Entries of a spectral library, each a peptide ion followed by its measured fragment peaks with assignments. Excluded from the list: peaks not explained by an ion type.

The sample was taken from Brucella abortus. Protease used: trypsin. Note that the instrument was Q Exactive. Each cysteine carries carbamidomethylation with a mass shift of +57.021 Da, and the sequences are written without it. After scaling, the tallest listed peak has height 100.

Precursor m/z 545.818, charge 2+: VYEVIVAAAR
828.495: 100% y8
136.076: 75% Y immonium
235.145: 72% a2
600.384: 56% y6
699.452: 52% y7
487.300: 45% y5
263.140: 41% b2
175.119: 34% y1
392.182: 32% b3
388.232: 22% y4
991.551: 16% y9
293.114: 15% internal YE
300.171: 11% y3-17
810.489: 5% y8-18
213.161: 5% internal VI
317.195: 4% y3
158.093: 4% y1-17
371.204: 3% y4-17
157.109: 3% y1-18
342.203: 3% internal EVI
246.157: 3% y2
Estimated confidence: 0.99

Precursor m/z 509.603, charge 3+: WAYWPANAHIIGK
159.092: 100% W immonium
920.533: 60% y9
136.076: 43% Y immonium
604.320: 28% internal PANAHI
460.770: 27% y9(2+)
491.239: 24% internal PANAH
230.129: 24% a2
204.135: 20% y2
752.439: 19% y7
823.479: 10% y8
258.124: 10% b2
430.300: 7% y4
421.186: 7% b3
567.365: 7% y5
141.103: 6% internal PA-28
317.220: 6% y3
147.113: 6% y1
129.103: 6% y1-18
169.098: 5% internal PA
Estimated confidence: 0.99

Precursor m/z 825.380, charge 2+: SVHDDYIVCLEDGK
732.330: 100% y12(2+)
204.135: 79% y2
721.321: 74% y6
1326.591: 65% y11
820.394: 62% y7
253.093: 58% internal HD
319.161: 54% y3
324.167: 53% b3
306.157: 50% b3-18
717.287: 50% b6
830.371: 40% b7
448.205: 36% y4
159.113: 35% a2
1211.563: 34% y10
554.220: 32% b5
933.471: 31% y8
129.103: 28% y1-18
368.120: 27% internal HDD
561.290: 27% y5
929.435: 26% b8
1096.530: 24% y9
439.195: 24% b4
531.186: 22% internal HDDY
689.294: 20% a6
430.193: 17% y4-18
1089.464: 15% b9
186.124: 15% y2-18
147.113: 14% y1
802.373: 13% y7-18
812.354: 13% b7-18
1463.666: 13% y12
403.166: 9% internal CLE
507.208: 8% internal DDYI
373.191: 8% internal IVC
518.190: 7% internal CLED
187.108: 7% b2
394.126: 7% internal DDY
816.880: 7% prec-18(2+) M+1
130.087: 7% y1-17
260.106: 6% internal VC
699.275: 6% b6-18
816.375: 6% prec-18(2+)
1202.557: 5% b10
301.153: 5% y3-18
703.312: 5% y6-18
704.291: 5% y6-17
136.075: 5% Y immonium
Estimated confidence: 0.99

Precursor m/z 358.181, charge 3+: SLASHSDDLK
147.113: 100% y1
129.103: 97% y1-18
130.087: 70% y1-17
455.151: 68% internal HSDD
577.285: 52% y5
318.093: 28% internal SDD
296.136: 27% internal ASH
278.125: 23% internal ASH-18
242.186: 19% y2-18
436.712: 11% y8(2+)
714.348: 10% y6
340.127: 8% internal HSD
392.186: 8% y7-18(2+)
375.224: 8% y3
801.378: 7% y7
383.169: 7% internal ASHS
348.672: 7% y6-18(2+)
490.252: 7% y4
Estimated confidence: 0.99

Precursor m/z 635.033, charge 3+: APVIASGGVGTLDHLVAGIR
1151.656: 100% y11
880.498: 82% y8
726.403: 82% y15(2+)
268.166: 75% b3
761.918: 66% y16(2+)
197.129: 65% internal PV
576.331: 62% y11(2+)
765.482: 60% y7
141.103: 58% a2
993.584: 31% y9
175.120: 25% y1
416.262: 25% y4
515.328: 24% y5
628.422: 21% y6
682.891: 18% y14(2+)
Estimated confidence: 0.99

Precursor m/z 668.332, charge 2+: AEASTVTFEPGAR
777.391: 100% y7
201.087: 62% b2
400.230: 58% y4
676.339: 48% y6
876.456: 41% y8
1064.534: 33% y10
173.092: 30% a2
977.503: 15% y9
383.203: 15% y4-17
175.119: 14% y1
1135.572: 12% y11
272.125: 10% b3
Estimated confidence: 0.99